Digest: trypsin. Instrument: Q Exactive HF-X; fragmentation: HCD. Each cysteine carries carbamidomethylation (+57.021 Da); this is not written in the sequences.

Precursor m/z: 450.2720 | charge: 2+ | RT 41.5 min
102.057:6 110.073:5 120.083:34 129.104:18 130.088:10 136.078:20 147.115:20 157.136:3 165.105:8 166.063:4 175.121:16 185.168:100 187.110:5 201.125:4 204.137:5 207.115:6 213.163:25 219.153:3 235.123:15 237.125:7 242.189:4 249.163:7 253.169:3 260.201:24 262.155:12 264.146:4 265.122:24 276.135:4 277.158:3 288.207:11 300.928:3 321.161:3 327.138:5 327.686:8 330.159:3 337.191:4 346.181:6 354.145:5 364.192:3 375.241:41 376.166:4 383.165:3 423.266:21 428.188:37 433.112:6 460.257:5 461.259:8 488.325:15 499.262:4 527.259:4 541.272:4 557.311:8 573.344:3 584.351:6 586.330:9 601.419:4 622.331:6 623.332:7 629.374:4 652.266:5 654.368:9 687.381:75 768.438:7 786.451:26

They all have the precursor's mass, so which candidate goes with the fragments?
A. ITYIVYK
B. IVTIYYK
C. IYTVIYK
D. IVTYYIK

The answer is D. Matched b and y ions per candidate: 2 for A, 5 for B, 4 for C and 7 for D.

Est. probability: 0.99
Fragment annotation: 147.12 is y1, 260.20 is y2, 423.27 is y3, 586.33 is y4, 687.38 is y5, 786.45 is y6, 213.16 is b2, 129.10 is y1-H2O, 130.09 is y1-NH3, 242.19 is y2-H2O, 768.44 is y6-H2O, 622.33 is b5-H2O, 185.17 is a2, 201.13 is internal VT, 237.13 is internal TY-CO, 249.16 is internal YI-CO, 265.12 is internal TY, 277.16 is internal YI, 327.14 is internal YY, 346.18 is internal VTY-H2O, 364.19 is internal VTY, 428.19 is internal TYY, 527.26 is internal VTYY, 541.27 is internal TYYI, 136.08 is imm Y
Probable co-eluting peptide: KQIDVIPPGDIR [z=3] - 175.12 is y1, 288.21 is y2, 460.26 is y4, 557.31 is y5, 584.35 is b5, 654.37 is y6